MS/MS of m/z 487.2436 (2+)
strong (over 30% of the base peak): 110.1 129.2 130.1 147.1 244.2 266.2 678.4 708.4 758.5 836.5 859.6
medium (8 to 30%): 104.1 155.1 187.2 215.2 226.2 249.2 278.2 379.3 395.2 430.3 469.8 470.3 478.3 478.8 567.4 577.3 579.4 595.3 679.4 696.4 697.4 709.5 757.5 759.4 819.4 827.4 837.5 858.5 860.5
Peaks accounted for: 147.1 is y1, 278.2 is y2, 379.3 is y3, 579.4 is y5, 708.4 is y6, 836.5 is y7, 266.2 is b2, 395.2 is b3, 595.3 is b5, 696.4 is b6, 827.4 is b7, 129.2 is y1-H2O, 819.4 is y7-NH3, 249.2 is b2-NH3, 577.3 is b5-H2O, 678.4 is b6-H2O, 567.4 is a5, 478.3 is p-H2O++, 104.1 is immonium M, 697.4 is b6 isotope, 709.5 is y6 isotope, 837.5 is y7 isotope
Peptide matches:
* HQESLTMK, probability 0.99
PTMs: none; Molecular formula: C40H68N12O14S; Calculated monoisotopic mass: 972.4699 Da; Error: +2.9 ppm; Share of listed intensity explained: 53%; Cleavages seen: 6 of 7; Measured neutral mass: 972.473 Da

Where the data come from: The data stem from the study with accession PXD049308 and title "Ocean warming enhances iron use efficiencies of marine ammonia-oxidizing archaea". Sample from Nitrosopumilus maritimus SCM1. Conditions of this sample: strain: SCM1; material: whole cells; medium: trace metal clean medium with 1 mM ammonia. The protein sample was treated with trypsin for digestion. Analysis was carried out on Orbitrap Fusion. Fragments were measured at unit resolution, so match them within 0.5 m/z.